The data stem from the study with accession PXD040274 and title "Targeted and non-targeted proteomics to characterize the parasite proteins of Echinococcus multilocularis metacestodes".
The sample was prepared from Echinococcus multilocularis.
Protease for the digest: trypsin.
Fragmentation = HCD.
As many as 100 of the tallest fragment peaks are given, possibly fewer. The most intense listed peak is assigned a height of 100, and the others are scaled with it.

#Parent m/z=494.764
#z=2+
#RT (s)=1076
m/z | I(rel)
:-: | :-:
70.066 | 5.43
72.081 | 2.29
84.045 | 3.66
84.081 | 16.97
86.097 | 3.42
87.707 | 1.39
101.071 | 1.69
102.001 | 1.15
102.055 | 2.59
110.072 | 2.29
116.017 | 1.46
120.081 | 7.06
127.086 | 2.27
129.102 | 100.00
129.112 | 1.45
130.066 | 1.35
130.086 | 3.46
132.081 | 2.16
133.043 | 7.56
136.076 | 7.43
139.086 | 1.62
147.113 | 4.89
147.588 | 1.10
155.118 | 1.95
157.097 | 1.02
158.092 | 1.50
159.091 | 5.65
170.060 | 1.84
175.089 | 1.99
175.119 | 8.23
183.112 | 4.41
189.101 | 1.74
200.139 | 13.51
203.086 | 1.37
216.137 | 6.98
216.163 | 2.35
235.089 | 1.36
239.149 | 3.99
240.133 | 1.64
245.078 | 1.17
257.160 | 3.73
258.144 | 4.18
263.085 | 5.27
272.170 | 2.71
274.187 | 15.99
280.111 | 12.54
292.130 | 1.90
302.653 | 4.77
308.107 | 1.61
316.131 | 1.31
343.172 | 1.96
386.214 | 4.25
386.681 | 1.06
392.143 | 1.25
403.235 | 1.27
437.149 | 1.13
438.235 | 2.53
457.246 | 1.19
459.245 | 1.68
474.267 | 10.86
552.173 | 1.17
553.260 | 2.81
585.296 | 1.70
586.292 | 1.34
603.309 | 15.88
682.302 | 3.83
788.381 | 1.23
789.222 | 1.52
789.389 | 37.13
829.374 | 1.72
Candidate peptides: {"AKWEAEVR": 0.99}
Modified residues: none; Theoretical neutral mass: 987.5138 Da; Cleavages seen: 7 of 7; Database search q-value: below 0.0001; Neutral mass: 987.513 Da; Order taken from the database: none
Fragment ions:
789.39  y6
84.08  immonium K-NH3
274.19  y2
603.31  y5
200.14  b2
474.27  y4
175.12  y1
159.09  immonium W
183.11  b2-NH3
386.21  b3
257.16  y2-NH3
84.05  immonium E-H2O
102.06  immonium E
72.08  immonium V
585.30  y5-H2O
459.25  y7++
158.09  y1-NH3
129.11  immonium R
586.29  b5
386.68  y6-NH3++
Looks chimeric with: C[Carbamidomethyl]FEDYQK/2 at m/z 495.20, with y1 147.11, b2 308.11, b3 437.15, y3 438.24, b4 552.17, y4 553.26, y5 682.30, y6 829.37